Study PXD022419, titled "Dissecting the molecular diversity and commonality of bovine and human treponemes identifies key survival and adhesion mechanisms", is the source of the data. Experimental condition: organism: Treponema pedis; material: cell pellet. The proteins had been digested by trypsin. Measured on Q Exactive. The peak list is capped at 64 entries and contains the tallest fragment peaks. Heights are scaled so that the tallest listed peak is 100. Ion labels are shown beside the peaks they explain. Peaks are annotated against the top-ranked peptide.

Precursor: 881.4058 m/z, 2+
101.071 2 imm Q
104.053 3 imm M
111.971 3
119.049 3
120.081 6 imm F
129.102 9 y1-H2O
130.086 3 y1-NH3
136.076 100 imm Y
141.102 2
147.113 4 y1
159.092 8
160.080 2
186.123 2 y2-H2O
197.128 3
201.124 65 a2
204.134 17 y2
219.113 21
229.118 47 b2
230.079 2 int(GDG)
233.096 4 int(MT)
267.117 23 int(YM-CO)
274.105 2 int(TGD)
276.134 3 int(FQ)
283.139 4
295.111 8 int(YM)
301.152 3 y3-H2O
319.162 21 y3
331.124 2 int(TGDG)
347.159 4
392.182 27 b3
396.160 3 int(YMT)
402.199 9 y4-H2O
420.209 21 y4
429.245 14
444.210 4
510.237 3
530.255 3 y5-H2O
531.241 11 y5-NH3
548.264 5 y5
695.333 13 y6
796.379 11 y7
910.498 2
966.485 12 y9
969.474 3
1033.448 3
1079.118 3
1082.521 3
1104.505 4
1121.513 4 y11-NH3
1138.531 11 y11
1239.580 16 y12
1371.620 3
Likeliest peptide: DIYMTGDGLTFQTN[+0.9840]GK
Estimated probability: 99%
Modified residues: deamidation on N14
Molecular formula: C76H116N18O28S
Error: +2.5 ppm
Share of listed intensity explained: 84%
Cleavages seen: 12 of 15
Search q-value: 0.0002
Protein: Uncharacterized protein (TPE_2369, S6A1Q5)
Order not shown by the fragments: D1-I2, G6-D7, G8-L9